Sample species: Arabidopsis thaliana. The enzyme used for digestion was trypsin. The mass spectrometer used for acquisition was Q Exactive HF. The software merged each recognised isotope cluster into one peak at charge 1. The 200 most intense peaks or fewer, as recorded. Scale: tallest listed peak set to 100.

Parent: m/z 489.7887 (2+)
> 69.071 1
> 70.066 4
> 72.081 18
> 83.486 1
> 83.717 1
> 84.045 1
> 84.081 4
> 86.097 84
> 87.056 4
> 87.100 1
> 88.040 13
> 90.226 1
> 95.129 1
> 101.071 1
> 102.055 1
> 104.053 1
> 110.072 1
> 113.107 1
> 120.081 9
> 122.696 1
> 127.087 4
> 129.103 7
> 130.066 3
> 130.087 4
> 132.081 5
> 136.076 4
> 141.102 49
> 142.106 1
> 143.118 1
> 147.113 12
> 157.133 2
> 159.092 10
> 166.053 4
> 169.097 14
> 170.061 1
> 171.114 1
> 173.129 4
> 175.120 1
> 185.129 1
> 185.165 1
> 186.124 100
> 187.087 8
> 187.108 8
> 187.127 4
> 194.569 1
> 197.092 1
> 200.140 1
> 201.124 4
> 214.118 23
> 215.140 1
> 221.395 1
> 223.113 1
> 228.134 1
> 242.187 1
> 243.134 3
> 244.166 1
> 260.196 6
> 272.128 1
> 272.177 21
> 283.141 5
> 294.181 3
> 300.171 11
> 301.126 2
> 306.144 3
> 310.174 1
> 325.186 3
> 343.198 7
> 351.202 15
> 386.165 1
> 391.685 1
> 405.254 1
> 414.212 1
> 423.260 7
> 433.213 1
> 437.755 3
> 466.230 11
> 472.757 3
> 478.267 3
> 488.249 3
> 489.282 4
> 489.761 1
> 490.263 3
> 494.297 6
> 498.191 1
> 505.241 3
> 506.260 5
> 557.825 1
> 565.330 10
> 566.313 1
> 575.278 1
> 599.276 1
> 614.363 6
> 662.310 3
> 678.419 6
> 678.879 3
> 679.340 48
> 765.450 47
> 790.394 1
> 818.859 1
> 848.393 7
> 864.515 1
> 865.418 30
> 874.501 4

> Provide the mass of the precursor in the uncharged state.
Computed: 977.563 Da. Method: (m/z − 1.00728) × 2.

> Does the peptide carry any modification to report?
No, there is none to report.

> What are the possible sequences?
NVSLAAYLK 0.90

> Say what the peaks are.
[(72.081, "Imm-V"), (84.081, "Imm-K-NH3"), (86.097, "Imm-L/I"), (87.056, "a1"), (87.100, "Imm-L/I isotope"), (129.103, "y1-H2O"), (130.087, "y1-NH3"), (136.076, "Imm-Y"), (147.113, "y1"), (157.133, "int(LA-CO)"), (169.097, "int(VS-H2O)"), (173.129, "int(SL-CO)"), (185.129, "int(LA)"), (186.124, "a2"), (187.108, "int(VS)"), (187.127, "a2 isotope"), (197.092, "b2-NH3"), (201.124, "int(SL)"), (214.118, "b2"), (242.187, "y2-H2O"), (260.196, "y2"), (283.141, "b3-H2O"), (306.144, "int(AAY)"), (343.198, "int(SLAA)"), (423.260, "y3"), (494.297, "y4"), (565.330, "y5"), (678.419, "y6"), (765.450, "y7"), (864.515, "y8")]

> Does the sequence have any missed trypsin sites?
No, none.